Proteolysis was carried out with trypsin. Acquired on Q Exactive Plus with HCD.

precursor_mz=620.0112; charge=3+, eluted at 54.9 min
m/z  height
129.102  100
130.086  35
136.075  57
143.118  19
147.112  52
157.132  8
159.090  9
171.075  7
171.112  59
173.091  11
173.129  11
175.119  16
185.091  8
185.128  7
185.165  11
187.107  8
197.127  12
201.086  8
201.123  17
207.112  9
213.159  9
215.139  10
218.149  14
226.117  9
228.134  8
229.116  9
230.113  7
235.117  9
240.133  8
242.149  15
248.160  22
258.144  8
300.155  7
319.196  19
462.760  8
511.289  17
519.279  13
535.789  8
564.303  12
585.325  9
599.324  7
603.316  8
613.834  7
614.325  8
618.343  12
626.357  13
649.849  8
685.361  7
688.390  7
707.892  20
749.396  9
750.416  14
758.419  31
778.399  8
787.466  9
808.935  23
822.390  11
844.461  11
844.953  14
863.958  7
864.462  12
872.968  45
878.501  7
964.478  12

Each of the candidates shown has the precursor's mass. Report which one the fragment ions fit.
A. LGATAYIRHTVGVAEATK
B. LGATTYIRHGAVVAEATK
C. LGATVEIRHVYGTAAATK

The peptide is LGATTYIRHGAVVAEATK (B). The matched b and y ions number 11 for A, 14 for B and 9 for C.

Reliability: almost certain, 99%
Peak assignments: 147.112 is y1; 248.160 is y2; 319.196 is y3; 519.279 is y5; 618.343 is y6; 626.357 is y12²⁺; 707.892 is y13²⁺; 758.419 is y14²⁺; 808.935 is y15²⁺; 844.461 is y16²⁺; 872.968 is y17²⁺; 171.112 is b2; 242.149 is b3; 535.789 is b10²⁺; 129.102 is y1-H2O; 130.086 is y1-NH3; 863.958 is y17-H2O²⁺; 864.462 is y17-NH3²⁺; 143.118 is a2; 173.091 is int. AT; 201.086 is int. AE; 228.134 is int. GAV; 230.113 is int. GAT; 300.155 is int. VAE; 136.075 is imm. Y